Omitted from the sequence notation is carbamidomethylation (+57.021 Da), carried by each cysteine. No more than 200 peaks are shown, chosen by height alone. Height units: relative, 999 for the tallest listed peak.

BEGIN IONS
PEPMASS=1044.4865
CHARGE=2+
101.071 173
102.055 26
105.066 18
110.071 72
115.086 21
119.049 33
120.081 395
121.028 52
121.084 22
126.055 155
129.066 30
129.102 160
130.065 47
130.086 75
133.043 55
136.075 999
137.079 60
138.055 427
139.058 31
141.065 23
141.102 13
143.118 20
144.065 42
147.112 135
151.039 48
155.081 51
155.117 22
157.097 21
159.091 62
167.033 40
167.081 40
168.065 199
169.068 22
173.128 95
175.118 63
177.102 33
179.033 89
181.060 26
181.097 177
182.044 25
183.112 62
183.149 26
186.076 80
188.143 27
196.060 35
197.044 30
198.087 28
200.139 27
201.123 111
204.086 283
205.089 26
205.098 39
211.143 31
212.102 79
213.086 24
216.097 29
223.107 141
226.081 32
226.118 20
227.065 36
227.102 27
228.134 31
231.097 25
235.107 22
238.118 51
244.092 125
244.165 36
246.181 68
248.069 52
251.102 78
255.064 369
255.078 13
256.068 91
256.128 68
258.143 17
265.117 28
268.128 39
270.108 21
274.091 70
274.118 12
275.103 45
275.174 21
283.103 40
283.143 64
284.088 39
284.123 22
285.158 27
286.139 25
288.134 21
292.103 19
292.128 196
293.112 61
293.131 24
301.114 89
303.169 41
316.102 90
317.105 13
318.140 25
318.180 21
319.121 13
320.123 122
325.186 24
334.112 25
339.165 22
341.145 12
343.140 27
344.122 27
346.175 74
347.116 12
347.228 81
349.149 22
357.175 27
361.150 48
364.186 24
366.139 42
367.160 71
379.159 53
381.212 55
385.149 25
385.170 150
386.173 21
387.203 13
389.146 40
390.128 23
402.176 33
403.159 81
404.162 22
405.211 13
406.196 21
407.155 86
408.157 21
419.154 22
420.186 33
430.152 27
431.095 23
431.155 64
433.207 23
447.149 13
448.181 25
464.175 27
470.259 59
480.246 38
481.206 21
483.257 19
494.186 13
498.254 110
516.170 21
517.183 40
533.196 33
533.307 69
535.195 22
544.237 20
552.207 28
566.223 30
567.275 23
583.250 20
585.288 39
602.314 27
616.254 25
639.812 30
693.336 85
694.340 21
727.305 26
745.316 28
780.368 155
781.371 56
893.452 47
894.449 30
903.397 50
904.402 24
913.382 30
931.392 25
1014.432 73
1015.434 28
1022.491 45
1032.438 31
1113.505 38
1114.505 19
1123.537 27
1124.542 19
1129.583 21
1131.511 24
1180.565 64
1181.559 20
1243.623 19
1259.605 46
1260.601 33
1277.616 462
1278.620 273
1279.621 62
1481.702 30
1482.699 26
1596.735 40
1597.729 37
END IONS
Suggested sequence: LSYQDGFPGTEISCWTVK
Estimated probability: 0.99
Modifications: only the fixed ones; Calculated mass: 2086.9670 Da; Mass error: -4.1 ppm; Share of listed intensity explained: 45%; Bonds covered: 15 of 17; Protein: Inter alpha-trypsin inhibitor, heavy chain 4 (Itih4, F7EYF5); Protein positions: 915-932; Organism: Rattus norvegicus; Order taken from the database: L1-S2, G6-F7
Identified fragments:
y1 +K 147.112
y2 +V 246.181
y3 +T 347.228
y4 +W 533.307
y5 +C 693.336
y6 +S 780.368
y7 +I 893.452
y8 +E 1022.491
y9 +T 1123.537
y10 +G 1180.565
y11 +P 1277.616
y13 +GF 1481.702
y14 +D 1596.735
b2 +LS 201.123
b3 +Y 364.186
y1-H2O 129.102
y1-NH3 130.086
y11-H2O 1259.605
b2-H2O 183.112
b3-H2O 346.175
a2 173.128
int PGT-H2O 238.118
int PGT 256.128
int QDG 301.114
int DGF 320.123
int ISC-H2O 343.140
int ISC 361.150
int SYQ 379.159
int PGTE 385.170
int WTV 387.203
int YQD 407.155
int QDGF 448.181
int YQDG 464.175
int SYQD 494.186
int PGTEI 498.254
int SCWT 535.195
int PGTEIS 585.288
imm. Q 101.071
imm. E 102.055
imm. F 120.081
imm. C(cam) 133.043
imm. Y 136.075
imm. W 159.091
imm. F isotope 121.084
imm. Y isotope 137.079
int PGTE isotope 386.173
int YQD isotope 408.157
y5 isotope 694.340
y6 isotope 781.371
y7 isotope 894.449
y9 isotope 1124.542
y10 isotope 1181.559
y11-H2O isotope 1260.601
y11 isotope 1278.620
y11 2nd isotope 1279.621
y13 isotope 1482.699
y14 isotope 1597.729

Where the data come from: Taxonomy: Rattus norvegicus. The enzyme used for digestion was trypsin.